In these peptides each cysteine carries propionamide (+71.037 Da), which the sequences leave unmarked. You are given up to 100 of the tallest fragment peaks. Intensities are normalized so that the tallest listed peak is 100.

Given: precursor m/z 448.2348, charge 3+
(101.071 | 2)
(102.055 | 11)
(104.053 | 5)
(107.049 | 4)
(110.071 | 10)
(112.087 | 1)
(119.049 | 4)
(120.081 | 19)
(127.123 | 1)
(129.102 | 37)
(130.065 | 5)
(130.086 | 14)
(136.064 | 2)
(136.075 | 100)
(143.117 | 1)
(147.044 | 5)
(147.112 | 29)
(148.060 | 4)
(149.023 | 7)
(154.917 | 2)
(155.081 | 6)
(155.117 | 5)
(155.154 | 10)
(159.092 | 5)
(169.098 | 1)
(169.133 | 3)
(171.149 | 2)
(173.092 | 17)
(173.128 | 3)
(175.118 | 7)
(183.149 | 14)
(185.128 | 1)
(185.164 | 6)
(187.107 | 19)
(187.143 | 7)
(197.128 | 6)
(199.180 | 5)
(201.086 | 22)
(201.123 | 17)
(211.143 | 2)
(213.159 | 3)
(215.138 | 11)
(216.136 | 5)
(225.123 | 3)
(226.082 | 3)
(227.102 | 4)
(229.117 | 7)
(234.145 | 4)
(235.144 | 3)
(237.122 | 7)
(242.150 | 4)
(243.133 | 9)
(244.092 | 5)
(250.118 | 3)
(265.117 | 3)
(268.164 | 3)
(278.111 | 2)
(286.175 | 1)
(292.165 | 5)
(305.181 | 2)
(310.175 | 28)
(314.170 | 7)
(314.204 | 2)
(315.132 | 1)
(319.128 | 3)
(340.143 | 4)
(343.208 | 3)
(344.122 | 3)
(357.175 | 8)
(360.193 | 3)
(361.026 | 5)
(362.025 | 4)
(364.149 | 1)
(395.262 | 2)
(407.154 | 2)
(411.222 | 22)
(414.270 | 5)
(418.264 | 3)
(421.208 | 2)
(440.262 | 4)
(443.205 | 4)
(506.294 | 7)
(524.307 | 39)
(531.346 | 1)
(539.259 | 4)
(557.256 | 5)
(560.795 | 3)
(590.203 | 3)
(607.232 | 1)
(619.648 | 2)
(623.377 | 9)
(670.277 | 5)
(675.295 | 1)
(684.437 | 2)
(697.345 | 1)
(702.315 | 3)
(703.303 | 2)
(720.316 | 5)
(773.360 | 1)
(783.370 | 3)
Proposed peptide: AEIENYVLTYK
Confidence in the match: firm
PTMs: none; Chemical formula: C62H95N13O20; Calculated monoisotopic mass: 1341.6816 Da; Cleavages seen: 8 of 10; Source protein: Tenascin-R (TNR, Q92752); Location: 1066-1076; Observed mass: 1341.683 Da
Ions assigned: {"imm E": 102.055, "y1-18": 129.102, "y1-17": 130.086, "imm Y": 136.075, "y1": 147.112, "a2": 173.092, "int(VL-28)": 185.164, "int(LT-28)": 187.143, "int(LT-18)": 197.128, "b2": 201.086, "int(VL)": 213.159, "int(LT)": 215.138, "int(EI-18)": 225.123, "int(EN-18)": 226.082, "int(TY-28)": 237.122, "int(EI)": 243.133, "int(EN)": 244.092, "int(NY-28)": 250.118, "int(TY)": 265.117, "int(NY)": 278.111, "a3": 286.175, "y2-18": 292.165, "y2": 310.175, "b3": 314.170, "int(VLT)": 314.204, "int(IEN)": 357.175, "int(ENY)": 407.154, "y3": 411.222, "y4-18": 506.294, "y4": 524.307, "b5": 557.256, "y5": 623.377, "b6": 720.316}

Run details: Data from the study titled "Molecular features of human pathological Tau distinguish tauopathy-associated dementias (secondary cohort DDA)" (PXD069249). Derived from Homo sapiens. Sample details: material: brain tissue, Brodmann area 39; extract: sarkosyl-insoluble fraction; clinical group: progressive supranuclear palsy. Protein digestion was performed with trypsin. Mass spectrometer Q Exactive HF, fragmentation HCD.